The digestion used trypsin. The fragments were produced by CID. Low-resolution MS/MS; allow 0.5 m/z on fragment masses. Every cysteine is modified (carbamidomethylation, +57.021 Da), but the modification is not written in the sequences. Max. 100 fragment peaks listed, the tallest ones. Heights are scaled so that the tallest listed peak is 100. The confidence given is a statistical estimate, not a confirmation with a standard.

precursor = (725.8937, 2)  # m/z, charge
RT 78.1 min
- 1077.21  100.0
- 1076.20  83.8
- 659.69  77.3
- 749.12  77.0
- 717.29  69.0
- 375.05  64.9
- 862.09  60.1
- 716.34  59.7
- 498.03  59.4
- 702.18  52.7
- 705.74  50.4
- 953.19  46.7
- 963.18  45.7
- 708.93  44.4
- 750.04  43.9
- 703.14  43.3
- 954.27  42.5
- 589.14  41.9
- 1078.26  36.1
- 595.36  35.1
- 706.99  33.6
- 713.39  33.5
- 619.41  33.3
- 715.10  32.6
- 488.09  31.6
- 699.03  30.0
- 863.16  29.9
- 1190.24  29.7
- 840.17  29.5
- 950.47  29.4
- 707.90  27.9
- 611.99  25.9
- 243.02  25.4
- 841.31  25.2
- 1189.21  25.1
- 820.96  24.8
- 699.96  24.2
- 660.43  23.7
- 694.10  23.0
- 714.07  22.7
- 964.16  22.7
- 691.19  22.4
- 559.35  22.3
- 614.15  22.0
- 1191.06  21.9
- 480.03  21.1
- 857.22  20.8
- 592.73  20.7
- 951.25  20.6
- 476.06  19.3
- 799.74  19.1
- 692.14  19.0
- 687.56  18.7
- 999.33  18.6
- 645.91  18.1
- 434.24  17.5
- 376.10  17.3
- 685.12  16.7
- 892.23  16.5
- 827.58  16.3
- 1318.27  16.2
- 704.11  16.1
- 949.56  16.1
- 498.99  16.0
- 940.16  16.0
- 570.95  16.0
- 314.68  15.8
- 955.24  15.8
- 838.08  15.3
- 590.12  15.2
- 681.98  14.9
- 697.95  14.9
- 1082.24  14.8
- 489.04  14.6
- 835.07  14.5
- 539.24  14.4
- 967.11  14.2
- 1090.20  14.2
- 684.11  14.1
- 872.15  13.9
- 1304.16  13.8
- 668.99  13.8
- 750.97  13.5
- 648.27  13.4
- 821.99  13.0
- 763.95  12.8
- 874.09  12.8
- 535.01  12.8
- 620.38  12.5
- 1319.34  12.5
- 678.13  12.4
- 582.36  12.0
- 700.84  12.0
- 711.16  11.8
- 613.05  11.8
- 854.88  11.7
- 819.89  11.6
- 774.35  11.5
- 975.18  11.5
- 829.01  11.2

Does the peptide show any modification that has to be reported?
None to report.

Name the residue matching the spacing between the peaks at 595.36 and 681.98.
The observed gap, 86.62, agrees with the residue mass of serine (S), 87.03.

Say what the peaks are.
375.05 is y3; 376.10 is y3 M+1; 480.03 is b5-H2O; 488.09 is y4; 498.03 is b5; 498.99 is b5 M+1; 595.36 is b6; 681.98 is b7; 892.23 is b9; 953.19 is y9; 963.18 is b10; 964.16 is b10 M+1; 1082.24 is y10

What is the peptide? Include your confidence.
{"IGPTEPSPLAILEN": 0.99}

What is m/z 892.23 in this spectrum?
The m/z 892.23 peak is b9, meaning the first 9 residues (IGPTEPSPL), charge 1+.

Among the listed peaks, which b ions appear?
b5, b6, b7, b9 and b10.

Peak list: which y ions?
y3, y4, y9 and y10.

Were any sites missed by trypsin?
No missed cleavages.